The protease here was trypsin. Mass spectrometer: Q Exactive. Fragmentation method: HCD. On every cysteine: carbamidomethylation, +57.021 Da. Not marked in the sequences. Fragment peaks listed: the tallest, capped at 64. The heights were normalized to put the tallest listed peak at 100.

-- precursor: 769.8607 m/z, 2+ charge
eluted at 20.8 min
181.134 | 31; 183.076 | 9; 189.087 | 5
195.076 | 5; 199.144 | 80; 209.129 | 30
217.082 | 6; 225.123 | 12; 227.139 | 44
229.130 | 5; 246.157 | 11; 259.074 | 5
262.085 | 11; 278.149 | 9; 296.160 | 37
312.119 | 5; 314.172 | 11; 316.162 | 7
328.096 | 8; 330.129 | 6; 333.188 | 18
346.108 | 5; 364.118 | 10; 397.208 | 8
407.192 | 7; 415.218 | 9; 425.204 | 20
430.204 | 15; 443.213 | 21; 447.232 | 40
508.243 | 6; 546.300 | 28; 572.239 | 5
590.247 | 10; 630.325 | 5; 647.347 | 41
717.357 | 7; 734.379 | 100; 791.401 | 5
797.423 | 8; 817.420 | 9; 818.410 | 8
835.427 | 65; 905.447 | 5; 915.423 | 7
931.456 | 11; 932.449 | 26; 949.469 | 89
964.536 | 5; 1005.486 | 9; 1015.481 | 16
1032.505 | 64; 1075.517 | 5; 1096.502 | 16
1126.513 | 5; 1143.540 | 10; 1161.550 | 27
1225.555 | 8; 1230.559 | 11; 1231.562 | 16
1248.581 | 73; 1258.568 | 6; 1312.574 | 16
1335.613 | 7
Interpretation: (+26)-LSSEM(ox)NTSTVNSAR
Assignment confidence: 0.90
Could also be: none found
PTMs: an acetaldehyde adduct on the N-terminus and oxidation on M5
Precursor error: +1.7 ppm
Share of listed intensity explained: 81%
Bond coverage: 11 of 13
Species: Homo sapiens
Measured neutral mass: 1537.707 Da
Assignments: 189.087 (int(TS)) | 199.144 (a2) | 209.129 (b2-H2O) | 217.082 (int(SE)) | 227.139 (b2) | 229.130 (y2-NH3) | 246.157 (y2) | 262.085 (int(M(ox)N)) | 296.160 (b3-H2O) | 314.172 (b3) | 316.162 (y3-NH3) | 333.188 (y3) | 346.108 (int(SEM(ox)-H2O)) | 364.118 (int(SEM(ox))) | 415.218 (a4) | 425.204 (b4-H2O) | 430.204 (y4-NH3) | 443.213 (b4) | 447.232 (y4) | 546.300 (y5) | 572.239 (b5-H2O) | 590.247 (b5) | 630.325 (y6-NH3) | 647.347 (y6) | 717.357 (y7-NH3) | 734.379 (y7) | 817.420 (y8-H2O) | 835.427 (y8) | 931.456 (y9-H2O) | 932.449 (y9-NH3) | 949.469 (y9) | 1032.505 (y10-CH4SO) | 1096.502 (y10) | 1161.550 (y11-CH4SO) | 1225.555 (y11) | 1248.581 (y12-CH4SO) | 1312.574 (y12) | 1335.613 (y13-CH4SO)